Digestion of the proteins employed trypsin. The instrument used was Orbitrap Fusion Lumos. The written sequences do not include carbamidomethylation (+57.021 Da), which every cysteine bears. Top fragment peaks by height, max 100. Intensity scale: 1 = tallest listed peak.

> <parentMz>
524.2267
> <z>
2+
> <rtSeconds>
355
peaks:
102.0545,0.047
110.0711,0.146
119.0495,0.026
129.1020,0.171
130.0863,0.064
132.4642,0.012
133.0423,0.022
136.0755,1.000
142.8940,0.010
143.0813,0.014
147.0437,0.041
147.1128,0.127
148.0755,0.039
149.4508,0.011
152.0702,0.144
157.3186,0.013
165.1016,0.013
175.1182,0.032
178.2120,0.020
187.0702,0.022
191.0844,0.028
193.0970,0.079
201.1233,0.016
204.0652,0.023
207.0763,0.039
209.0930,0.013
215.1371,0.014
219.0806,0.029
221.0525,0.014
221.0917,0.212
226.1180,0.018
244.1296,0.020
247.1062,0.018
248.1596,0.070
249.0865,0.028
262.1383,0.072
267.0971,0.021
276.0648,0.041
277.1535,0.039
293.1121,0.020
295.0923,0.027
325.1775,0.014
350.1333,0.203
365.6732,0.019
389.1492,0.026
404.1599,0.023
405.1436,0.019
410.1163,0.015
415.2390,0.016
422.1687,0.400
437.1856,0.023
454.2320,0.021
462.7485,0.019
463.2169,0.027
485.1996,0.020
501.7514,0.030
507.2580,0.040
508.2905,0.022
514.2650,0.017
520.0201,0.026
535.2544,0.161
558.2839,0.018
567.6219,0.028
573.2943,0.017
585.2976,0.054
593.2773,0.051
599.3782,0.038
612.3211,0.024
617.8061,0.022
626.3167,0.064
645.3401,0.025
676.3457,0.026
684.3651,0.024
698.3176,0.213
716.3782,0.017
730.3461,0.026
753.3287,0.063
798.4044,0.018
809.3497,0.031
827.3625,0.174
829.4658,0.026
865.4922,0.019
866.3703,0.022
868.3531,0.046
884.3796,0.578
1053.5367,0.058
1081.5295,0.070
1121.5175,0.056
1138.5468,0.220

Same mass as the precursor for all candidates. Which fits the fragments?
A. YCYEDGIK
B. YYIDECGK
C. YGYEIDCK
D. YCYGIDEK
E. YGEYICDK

E - YGEYICDK.

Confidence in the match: very high
Fragment ions: 136.0755 = Imm-Y, 884.3796 = y(7), 422.1687 = y(3), 698.3176 = y(5), 221.0917 = b(2), 350.1333 = b(3), 827.3625 = y(6), 129.1020 = y(1)-18, 535.2544 = y(4), 147.1128 = y(1), 193.0970 = a(2), 262.1383 = y(2), 130.0863 = y(1)-17, 102.0545 = Imm-E, 276.0648 = CD internal, 277.1535 = YI internal, 809.3497 = y(6)-18, 463.2169 = GEYI internal, 389.1492 = ICD internal, 404.1599 = y(3)-18, 437.1856 = YIC internal, 187.0702 = GE internal, 866.3703 = y(7)-18, 133.0423 = Imm-C(cam), 244.1296 = y(2)-18, 293.1121 = EY internal, 405.1436 = y(3)-17